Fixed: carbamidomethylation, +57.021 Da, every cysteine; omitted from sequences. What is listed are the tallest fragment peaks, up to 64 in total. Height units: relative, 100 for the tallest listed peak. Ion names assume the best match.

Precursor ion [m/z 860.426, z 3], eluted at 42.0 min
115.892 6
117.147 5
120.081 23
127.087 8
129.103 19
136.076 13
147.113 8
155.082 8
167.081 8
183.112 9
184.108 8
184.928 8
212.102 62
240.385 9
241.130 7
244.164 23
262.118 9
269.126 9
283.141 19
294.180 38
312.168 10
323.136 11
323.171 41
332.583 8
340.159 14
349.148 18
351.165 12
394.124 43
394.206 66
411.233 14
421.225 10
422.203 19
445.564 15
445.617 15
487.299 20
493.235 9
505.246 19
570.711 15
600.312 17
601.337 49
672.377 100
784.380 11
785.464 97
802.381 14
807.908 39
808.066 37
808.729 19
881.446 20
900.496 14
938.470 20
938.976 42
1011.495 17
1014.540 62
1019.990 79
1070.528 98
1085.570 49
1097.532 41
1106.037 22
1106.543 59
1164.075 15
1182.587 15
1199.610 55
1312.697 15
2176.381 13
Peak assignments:
ion	m/z
y1 +K	147.113
y2 +P	244.164
y4 +SR	487.299
y5 +N	601.337
y6 +A	672.377
y7 +L	785.464
y8 +D	900.496
y9 +N	1014.540
y10 +A	1085.570
y11 +N	1199.610
y11(2+)	600.312
y12 +L	1312.697
y15(2+) +SQS	807.908
y16(2+) +F	881.446
y17(2+) +N	938.470
y18(2+) +Y	1019.990
y19(2+) +T	1070.528
y20(2+) +A	1106.037
y22(3+) +PN	808.066
y11-NH3	1182.587
y18-NH3(2+)	1011.495
y20-NH3(2+)	1097.532
b4-NH3	351.165
b5-H2O	421.225
b5-NH3	422.203
a2	129.103
int. GP-CO	127.087
int. GP	155.082
int. PN-CO	184.108
int. PN	212.102
int. NF	262.118
int. GPN	269.126
int. PNA	283.141
int. GPNA	340.159
int. NFS	349.148
immonium F	120.081
immonium Y	136.076
y17(2+) iso1	938.976
y20(2+) iso1	1106.543
ID: VGPNATYNFSQSLNANDLANSRPK with an M+1 precursor 90%
Chemical formula: C110H172N34O38
Calculated monoisotopic mass: 2577.2572 Da
Explained intensity: 75%
Cleavages seen: 18 of 23

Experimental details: Sample species: Homo sapiens. The proteins underwent trypsin digestion. Tandem mass spectra were obtained by HCD.